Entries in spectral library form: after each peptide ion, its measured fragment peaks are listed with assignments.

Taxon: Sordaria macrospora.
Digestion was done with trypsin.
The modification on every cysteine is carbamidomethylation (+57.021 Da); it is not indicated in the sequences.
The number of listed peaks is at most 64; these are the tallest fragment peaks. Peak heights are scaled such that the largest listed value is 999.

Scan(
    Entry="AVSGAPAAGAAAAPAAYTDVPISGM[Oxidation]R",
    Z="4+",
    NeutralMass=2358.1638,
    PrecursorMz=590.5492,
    mass=[169.092,171.113,183.149,200.104,207.113,211.144,216.098,235.108,240.134,287.135,297.155,311.171,340.200,342.177,358.210,368.193,375.199,379.174,384.190,386.205,402.210,403.198,413.215,439.229,466.207,486.234,510.269,515.291,554.294,579.290,581.303,583.279,584.305,601.262,612.347,619.271,625.333,627.361,654.321,664.335,676.344,682.348,690.317,711.421,712.412,725.361,735.377,753.384,768.419,775.412,796.398,820.435,824.426,825.416,826.434,890.435,895.459,927.490,966.503,991.490,1090.545,1154.548,1161.579,1225.584],
    I=[174,182,155,24,24,50,48,41,297,53,58,42,24,24,36,105,67,23,24,74,134,67,27,94,317,59,101,71,30,127,149,66,32,94,691,184,24,48,81,23,999,106,54,72,24,106,24,111,63,60,109,54,68,23,68,117,56,78,105,142,72,43,39,66],
    ion=["","b2","internal PI-28","internal AAG","internal AY-28","internal PI","internal SGA","internal AY","b3-18","","b4-18","internal APAA","","","a5","b5-18","","y3","","b5","y4-64","internal PAAY","","internal PAAGAA","y4","","","y5-64","b7","y5","","","","","y6-64","internal PAAYTD","b8","","","b9-18","y6","b9","","","","","b10-18","b10","","y7","","","b11","","","y8","b12","y9-64","b13","y9","y10-64","y10","","y11"]
)
Confidence: very high, 99%

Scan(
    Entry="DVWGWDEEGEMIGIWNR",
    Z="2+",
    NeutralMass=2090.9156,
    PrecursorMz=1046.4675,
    mass=[147.112,159.092,160.136,175.119,187.087,187.108,211.144,215.103,224.108,244.109,245.078,254.149,261.159,272.135,277.083,289.161,356.159,359.136,401.183,430.194,441.184,458.205,475.243,528.184,542.240,545.210,565.525,588.324,616.289,644.278,645.349,653.267,674.245,728.865,758.428,759.301,889.480,985.426,1018.512,1019.500,1075.535,1165.548,1180.535,1186.525,1187.578,1204.583,1280.600,1302.590,1315.601,1316.604,1333.632,1334.623,1393.635,1432.626,1448.650,1450.627,1593.750,1634.688,1635.731,1691.734,1692.757,1693.661],
    I=[21,999,14,115,32,111,16,96,15,107,16,14,23,35,16,145,52,40,73,25,32,492,679,28,24,153,18,130,45,42,869,24,43,20,292,22,379,25,33,81,733,28,27,36,38,387,32,42,47,63,181,346,39,45,636,52,33,96,257,115,576,42],
    ion=["","Imm-W","","y1","","a2","","b2","","internal WG","internal DE","","","y2-17","","y2","","internal GWD","b3","","","b4","y3","","","","","y4","a5","b5","y5","","","","y6","b6","y7","","y8","","y9","","","","","y10","","","y11-18","y11-17","y11","","","","y12","","","","","y14","",""]
)
Confidence: very high, 99%

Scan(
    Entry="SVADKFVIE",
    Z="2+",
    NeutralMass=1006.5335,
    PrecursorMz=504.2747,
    mass=[72.079,84.045,84.081,86.097,87.056,88.040,102.055,114.091,120.081,129.102,130.050,148.060,159.112,187.107,196.397,217.096,234.123,244.129,247.143,261.145,262.119,288.202,297.155,315.166,360.228,375.237,414.232,417.246,428.244,444.223,462.233,488.323,490.267,501.268,532.271,533.305,543.294,561.303,575.322,603.349,630.324,645.350,646.391,648.333,674.387,719.400,729.391,746.409,747.400,750.405,821.440],
    I=[48,22,52,254,30,18,36,51,41,70,59,230,999,260,14,23,81,21,24,99,12,27,25,64,12,25,13,16,11,54,100,26,27,24,37,46,11,207,11,13,15,35,26,63,97,13,13,101,121,15,114],
    ion=["Imm-V","Imm-E-18","Imm-K-17","Imm-L/I","","Imm-D","Imm-E","","Imm-F","","y1-18","y1","a2","b2","","","","internal DK","internal FV","y2","","","","internal ADK","internal FVI","internal KFV","internal VADK","","","","internal ADKF","internal KFVI","internal DKFV","b5","","","","","","","b6-18","","","b6","","","b7-18","","b7","y6","y7"]
)
Confidence: very high, 99%

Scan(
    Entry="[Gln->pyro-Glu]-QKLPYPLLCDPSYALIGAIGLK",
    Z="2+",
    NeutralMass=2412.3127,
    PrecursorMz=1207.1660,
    mass=[183.146,196.442,211.144,233.129,240.134,260.198,261.122,317.218,324.227,335.208,353.218,358.177,374.209,422.277,430.300,450.273,471.261,484.262,500.250,501.339,558.361,563.358,584.346,585.340,599.285,613.334,671.446,676.441,744.381,784.531,795.480,815.408,815.909,823.474,855.565,859.402,901.000,901.501,936.565,1031.067,1031.563,1088.099,1096.591,1130.550,1202.711,1211.616,1243.646,1317.728,1477.776,1478.767,1590.852,1591.865,1629.779,1630.812,1704.935,1742.884,1743.877,1801.018,1801.982,1855.973,1964.050,1984.026,2061.088,2097.094],
    I=[43,44,96,116,36,53,82,228,78,107,106,66,29,40,139,70,135,41,176,56,403,93,85,352,226,659,113,44,33,115,45,33,83,198,90,102,82,295,174,37,126,33,67,36,999,367,96,234,231,366,167,267,28,76,63,28,106,274,772,87,65,39,62,36],
    ion=["","","internal LP","internal PY-28","b2","y2","internal PY","y3","internal PLL","b3-18","b3","internal PYP","internal LPY","a4","y4","b4","internal LPYP","internal PLLC","","y5","y6","","internal PYPLL","a5","internal PLLCD","b5","y7","","","y8","a7","b14^2","","b7","y9","","y17^2","","b8","y19^2","","","b9","","y12","b10","","y13","y14","y14 M+1","y15","y15 M+1","b14","","","b15","","y17","","b16","y18","b18","y19","b19"]
)
Confidence: very high, 99%